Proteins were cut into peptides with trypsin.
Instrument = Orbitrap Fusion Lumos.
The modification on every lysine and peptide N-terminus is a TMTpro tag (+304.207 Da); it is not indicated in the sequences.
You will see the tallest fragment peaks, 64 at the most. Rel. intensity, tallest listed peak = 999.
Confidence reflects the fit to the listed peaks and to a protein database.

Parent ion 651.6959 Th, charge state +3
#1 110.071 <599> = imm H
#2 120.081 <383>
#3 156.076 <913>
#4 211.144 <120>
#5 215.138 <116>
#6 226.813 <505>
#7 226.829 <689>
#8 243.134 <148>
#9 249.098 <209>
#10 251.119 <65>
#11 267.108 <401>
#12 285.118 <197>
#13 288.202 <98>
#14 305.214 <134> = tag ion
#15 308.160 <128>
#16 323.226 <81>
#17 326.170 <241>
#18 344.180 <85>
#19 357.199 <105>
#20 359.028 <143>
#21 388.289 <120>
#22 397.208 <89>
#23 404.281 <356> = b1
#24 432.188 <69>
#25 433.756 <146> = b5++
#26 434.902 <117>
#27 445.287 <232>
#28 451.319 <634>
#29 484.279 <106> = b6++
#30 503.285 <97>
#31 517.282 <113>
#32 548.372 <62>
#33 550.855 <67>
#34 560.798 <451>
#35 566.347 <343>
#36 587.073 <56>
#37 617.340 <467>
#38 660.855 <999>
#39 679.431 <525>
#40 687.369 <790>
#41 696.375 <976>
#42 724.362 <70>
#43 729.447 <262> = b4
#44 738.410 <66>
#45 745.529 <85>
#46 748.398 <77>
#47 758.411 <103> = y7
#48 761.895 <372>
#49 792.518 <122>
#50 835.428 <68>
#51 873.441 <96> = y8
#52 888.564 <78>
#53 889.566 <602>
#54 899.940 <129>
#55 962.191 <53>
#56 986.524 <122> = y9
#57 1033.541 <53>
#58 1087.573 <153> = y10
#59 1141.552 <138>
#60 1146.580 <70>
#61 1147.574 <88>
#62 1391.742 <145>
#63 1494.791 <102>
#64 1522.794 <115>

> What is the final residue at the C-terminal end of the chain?
That is arginine (R).

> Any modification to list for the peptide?
No modifications to list.

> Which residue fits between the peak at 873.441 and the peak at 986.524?
The spacing of 113.083 matches leucine or isoleucine (L/I), whose residue mass is 113.084.

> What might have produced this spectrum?
1. VPVEHTLDAVNIADR [confident, 99%]

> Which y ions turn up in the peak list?
y7, y8, y9 and y10.